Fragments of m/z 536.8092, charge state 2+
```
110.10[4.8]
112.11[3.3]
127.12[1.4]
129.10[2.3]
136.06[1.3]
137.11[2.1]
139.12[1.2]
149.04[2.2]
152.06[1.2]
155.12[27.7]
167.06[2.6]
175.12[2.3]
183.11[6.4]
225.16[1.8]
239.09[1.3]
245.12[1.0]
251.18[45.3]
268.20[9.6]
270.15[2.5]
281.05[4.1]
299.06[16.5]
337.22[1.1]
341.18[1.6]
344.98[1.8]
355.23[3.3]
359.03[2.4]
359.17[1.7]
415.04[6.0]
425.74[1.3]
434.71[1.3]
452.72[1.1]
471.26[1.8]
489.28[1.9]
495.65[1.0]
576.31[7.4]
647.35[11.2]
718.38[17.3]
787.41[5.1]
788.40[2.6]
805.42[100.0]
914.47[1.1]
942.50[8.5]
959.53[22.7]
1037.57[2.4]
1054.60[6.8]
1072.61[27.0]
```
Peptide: no peptide assigned
Observed mass: 1071.604 Da

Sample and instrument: Sample organism: Homo sapiens. Enzyme used for proteolysis: trypsin. Source instrument: Orbitrap Exploris 480. Multiply charged fragments may be listed at their singly charged m/z, since the data were charge-deconvoluted.